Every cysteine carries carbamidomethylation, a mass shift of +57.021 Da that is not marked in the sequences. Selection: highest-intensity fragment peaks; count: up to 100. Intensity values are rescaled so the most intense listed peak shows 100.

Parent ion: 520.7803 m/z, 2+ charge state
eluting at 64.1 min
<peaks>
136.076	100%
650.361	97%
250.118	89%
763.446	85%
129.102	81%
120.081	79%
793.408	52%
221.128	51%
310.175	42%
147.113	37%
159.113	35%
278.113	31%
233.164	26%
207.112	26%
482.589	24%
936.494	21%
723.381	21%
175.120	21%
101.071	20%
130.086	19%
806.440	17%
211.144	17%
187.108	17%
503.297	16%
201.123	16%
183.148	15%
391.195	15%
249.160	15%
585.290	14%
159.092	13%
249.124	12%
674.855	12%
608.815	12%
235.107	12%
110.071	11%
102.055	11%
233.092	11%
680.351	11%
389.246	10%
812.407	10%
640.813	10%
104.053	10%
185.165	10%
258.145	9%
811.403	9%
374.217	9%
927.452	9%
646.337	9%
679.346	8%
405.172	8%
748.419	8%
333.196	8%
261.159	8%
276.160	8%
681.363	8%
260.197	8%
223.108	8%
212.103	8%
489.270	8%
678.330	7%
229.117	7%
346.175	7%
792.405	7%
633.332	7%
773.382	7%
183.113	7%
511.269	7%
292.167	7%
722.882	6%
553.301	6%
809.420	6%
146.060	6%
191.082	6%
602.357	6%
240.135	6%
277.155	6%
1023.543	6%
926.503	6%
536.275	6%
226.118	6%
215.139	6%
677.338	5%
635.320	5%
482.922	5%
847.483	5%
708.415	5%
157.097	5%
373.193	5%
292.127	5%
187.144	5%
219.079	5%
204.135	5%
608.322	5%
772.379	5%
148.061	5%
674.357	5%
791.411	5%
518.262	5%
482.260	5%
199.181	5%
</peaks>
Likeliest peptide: NYIFNTIR (confidence 99%)
Monoisotopic mass: 1039.5451 Da
Intensity explained: 34%
Cleavages seen: 6 of 7
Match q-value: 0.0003
Precursor neutral mass: 1039.546 Da
Stretches of unproven order: T6-I7
Peak annotations: imm(Y) (136.076) | y5 (650.361) | a2 (250.118) | y6 (763.446) | imm(F) (120.081) | b2 (278.113) | y1 (175.120) | y4 (503.297) | b3 (391.195) | y3 (389.246) | y5-NH3 (633.332) | y7 (926.503) | b3-H2O (373.193)

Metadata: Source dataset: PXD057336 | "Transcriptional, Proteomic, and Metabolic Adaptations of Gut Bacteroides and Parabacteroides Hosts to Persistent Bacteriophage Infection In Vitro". Proteolysis: trypsin. Acquisition details: instrument Orbitrap Exploris 480, fragmentation HCD.